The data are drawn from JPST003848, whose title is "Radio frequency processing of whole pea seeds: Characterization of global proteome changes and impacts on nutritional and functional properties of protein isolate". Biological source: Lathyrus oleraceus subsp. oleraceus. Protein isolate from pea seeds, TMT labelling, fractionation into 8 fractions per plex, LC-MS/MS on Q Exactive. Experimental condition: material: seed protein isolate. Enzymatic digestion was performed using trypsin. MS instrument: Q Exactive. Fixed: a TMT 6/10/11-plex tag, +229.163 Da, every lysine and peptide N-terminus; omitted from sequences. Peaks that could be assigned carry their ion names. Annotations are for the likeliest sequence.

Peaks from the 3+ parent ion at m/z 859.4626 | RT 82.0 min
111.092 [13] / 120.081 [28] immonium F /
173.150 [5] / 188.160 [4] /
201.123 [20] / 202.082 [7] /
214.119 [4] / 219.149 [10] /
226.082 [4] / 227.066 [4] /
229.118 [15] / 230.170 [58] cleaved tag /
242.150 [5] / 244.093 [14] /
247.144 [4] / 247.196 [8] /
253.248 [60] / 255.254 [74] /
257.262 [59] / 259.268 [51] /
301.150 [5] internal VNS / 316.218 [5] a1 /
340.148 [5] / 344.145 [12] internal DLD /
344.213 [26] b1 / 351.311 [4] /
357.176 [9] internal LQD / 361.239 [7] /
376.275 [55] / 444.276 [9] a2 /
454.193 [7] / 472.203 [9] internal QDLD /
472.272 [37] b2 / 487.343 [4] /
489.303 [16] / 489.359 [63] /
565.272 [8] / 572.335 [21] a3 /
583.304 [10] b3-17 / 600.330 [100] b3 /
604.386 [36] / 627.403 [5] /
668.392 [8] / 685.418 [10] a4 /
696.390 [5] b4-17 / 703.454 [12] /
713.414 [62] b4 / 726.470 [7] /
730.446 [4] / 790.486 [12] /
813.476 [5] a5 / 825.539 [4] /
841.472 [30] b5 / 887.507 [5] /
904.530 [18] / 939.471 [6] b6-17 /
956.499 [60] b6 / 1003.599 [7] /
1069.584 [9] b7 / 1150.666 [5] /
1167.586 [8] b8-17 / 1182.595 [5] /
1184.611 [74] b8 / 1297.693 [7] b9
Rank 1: NQQLQDLDLFVNSVDLKE
Confidence: possible
Runners-up: NQQLQDLDIFVNSVDIKE, possible
Precursor neutral mass: 2575.366 Da